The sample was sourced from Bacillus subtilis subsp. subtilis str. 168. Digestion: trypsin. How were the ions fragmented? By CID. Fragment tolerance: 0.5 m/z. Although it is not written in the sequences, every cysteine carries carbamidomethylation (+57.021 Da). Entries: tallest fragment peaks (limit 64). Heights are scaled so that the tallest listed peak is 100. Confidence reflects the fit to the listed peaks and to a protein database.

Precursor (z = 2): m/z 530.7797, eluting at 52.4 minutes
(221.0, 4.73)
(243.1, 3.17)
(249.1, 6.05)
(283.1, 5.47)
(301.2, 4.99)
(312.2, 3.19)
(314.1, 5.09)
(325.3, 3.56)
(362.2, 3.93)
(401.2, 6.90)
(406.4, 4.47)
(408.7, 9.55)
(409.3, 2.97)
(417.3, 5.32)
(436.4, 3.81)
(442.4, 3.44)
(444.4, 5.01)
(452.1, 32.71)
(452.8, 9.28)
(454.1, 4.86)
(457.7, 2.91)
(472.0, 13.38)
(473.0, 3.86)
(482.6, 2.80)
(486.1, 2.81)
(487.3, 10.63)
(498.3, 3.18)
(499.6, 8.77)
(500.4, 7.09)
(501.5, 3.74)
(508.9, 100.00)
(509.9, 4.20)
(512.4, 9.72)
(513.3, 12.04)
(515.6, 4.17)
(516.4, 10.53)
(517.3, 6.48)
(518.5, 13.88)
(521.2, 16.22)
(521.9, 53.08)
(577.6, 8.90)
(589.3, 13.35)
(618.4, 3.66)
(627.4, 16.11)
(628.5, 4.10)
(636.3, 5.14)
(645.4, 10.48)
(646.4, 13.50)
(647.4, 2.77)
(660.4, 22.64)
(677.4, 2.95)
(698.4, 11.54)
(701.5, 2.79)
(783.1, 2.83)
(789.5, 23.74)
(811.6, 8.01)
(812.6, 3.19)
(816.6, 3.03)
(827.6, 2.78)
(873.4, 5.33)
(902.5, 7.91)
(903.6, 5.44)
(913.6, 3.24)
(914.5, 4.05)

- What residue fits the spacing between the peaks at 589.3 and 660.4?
  It works out to 71.1, which fits alanine (A) (residue mass 71.0).

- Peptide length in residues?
  The peptide has 10 residues.

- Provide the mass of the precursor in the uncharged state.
  The value is 1059.545 Da, the product of (m/z − 1.00728) and 2.

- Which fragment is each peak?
  m/z 521.9: prec-H2O^2
m/z 452.1: y_8^2
m/z 789.5: y_7
m/z 660.4: y_6
m/z 589.3: y_5
m/z 902.5: y_8
m/z 401.2: b_4
m/z 903.6: y_8 M+1
m/z 454.1: b_5-H2O
m/z 914.5: b_9

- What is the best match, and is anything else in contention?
  1. TGLEAAEELK	confident, 99%